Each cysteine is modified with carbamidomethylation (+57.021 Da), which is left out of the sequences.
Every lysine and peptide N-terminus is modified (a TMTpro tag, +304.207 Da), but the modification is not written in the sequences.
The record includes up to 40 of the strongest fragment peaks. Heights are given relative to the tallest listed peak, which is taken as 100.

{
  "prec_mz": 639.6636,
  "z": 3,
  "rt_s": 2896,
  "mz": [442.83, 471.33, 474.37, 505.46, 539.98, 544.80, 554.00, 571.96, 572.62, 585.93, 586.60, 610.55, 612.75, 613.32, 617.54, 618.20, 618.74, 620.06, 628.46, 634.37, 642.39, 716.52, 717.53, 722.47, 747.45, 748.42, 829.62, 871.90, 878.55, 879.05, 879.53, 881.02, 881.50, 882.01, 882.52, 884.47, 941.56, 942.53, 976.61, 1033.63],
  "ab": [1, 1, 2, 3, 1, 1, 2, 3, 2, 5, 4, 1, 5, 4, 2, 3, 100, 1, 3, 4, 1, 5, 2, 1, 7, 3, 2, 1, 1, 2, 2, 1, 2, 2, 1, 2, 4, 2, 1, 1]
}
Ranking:
#1 VTPNLM(ox)GHLCGNQR - 99%
Modified residues: oxidation on M6
Molecular formula: C73[13C]7H134N24[15N]2O24S2
Mass error: +0.4 ppm
Backbone bonds with an ion: 7 of 13
Protein: Extracellular matrix protein 1 (ECM1, A0A5K1UPK1)
Position in protein: 444-457
Order not fixed by the main ion series: V1-T2, P3-N4, G7-H8, G11-R14
Peak annotations: 474.37 = y4 | 505.46 = b2 | 585.93 = b8^2 | 634.37 = y5 | 716.52 = b4 | 717.53 = b4 M+1 | 747.45 = y6 | 829.62 = b5 | 941.56 = y8 | 942.53 = y8 M+1

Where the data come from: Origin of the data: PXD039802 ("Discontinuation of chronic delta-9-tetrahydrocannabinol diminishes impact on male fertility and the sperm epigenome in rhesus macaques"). The sample originates from Macaca mulatta. The sample: run type: fraction series; material: seminal fluid; mixed conditions: pre-THC, moderate THC, heavy THC and post-discontinuation samples plus pooled reference. Digested with trypsin. The instrument in this experiment was Orbitrap Fusion. The fragment scans are low resolution (about ±0.5 m/z).